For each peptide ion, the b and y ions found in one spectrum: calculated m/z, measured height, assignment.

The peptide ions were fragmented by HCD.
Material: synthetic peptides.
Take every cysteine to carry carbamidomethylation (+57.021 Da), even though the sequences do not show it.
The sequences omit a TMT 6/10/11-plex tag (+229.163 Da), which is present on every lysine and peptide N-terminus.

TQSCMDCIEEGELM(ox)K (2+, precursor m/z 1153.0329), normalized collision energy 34
331.22	43	b1+
376.28	71	y1+
459.28	29	b2+
523.31	14	y2+
546.31	24	b3+
636.40	14	y3+
706.34	29	b4+
822.46	24	y5+
837.38	19	b5+
952.41	100	b6+
1080.54	10	y7+
1225.52	19	b8+
1353.66	10	y9+
1354.56	19	b9+
1483.61	10	b10+
1669.67	10	b12+
1782.75	5	b13+

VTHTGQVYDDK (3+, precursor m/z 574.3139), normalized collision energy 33
284.18	10	b3++
329.24	3	b1+
334.70	15	b4++
363.21	17	b5++
376.28	25	y1+
385.20	2	y4++
427.24	100	b6++
430.29	10	b2+
476.77	40	b7++
491.30	26	y2+
558.31	4	b8++
567.35	17	b3+
606.33	47	y3+
615.82	7	b9++
668.39	4	b4+
673.33	3	b10++
725.41	7	b5+
769.39	67	y4+
853.47	5	b6+
868.46	18	y5+
952.54	2	b7+
996.52	3	y6+
1053.54	6	y7+

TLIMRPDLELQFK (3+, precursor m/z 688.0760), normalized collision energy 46
331.22	55	b1+
376.28	56	y1+
422.77	13	b5++
444.30	90	b2+
523.34	49	y2+
528.81	59	b7++
557.39	100	b3+
649.87	20	b9++
651.40	22	y3+
687.90	2	y9++
688.43	38	b4+
706.41	8	b10++
764.49	19	y4+
770.44	5	b11++
844.53	4	b5+
866.51	3	y12++
893.53	7	y5+
1006.61	8	y6+
1056.61	13	b7+
1218.69	11	y8+
1298.73	7	b9+
1411.82	2	b10+
1505.83	2	y10+

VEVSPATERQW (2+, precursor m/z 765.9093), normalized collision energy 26
329.24	63	b1+
458.28	69	b2+
489.26	37	y3+
557.35	57	b3+
599.84	100	b9++
644.38	93	b4+
663.86	66	b10++
812.47	22	b6+
887.44	63	y7+
913.52	19	b7+
974.47	73	y8+
1042.56	58	b8+
1073.54	51	y9+
1202.58	95	y10+

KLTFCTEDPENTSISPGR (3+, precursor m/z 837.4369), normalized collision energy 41
165.10	3	y3++
175.12	21	y1+
232.14	3	y2+
294.22	21	b1++
329.19	39	y3+
350.76	21	b2++
401.28	53	b3++
416.23	35	y4+
474.82	22	b4++
529.31	15	y5+
554.83	37	b5++
587.43	27	b1+
605.36	15	b6++
616.34	24	y6+
669.88	16	b7++
700.51	11	b2+
717.39	18	y7+
727.39	74	b8++
775.92	2	b9++
801.56	10	b3+
831.43	32	y8+
840.44	5	b10++
897.46	1	b11++
948.63	6	b4+
960.47	13	y9+
1057.53	100	y10+
1108.66	4	b5+
1172.55	4	y11+
1209.71	1	b6+
1301.60	2	y12+
1338.75	2	b7+
1402.64	2	y13+
1453.78	5	b8+

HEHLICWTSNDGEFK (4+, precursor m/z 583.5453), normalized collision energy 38
262.18	13	y2++
317.17	41	b3++
367.23	9	b1+
373.71	44	b4++
376.28	100	y1+
430.25	20	b5++
496.27	23	b2+
510.27	28	b6++
523.34	79	y2+
603.31	3	b7++
633.33	18	b3+
652.39	6	y3+
709.41	7	y4+
746.41	16	b4+
824.44	2	y5+
840.39	1	b12++
859.50	13	b5+
1019.53	3	b6+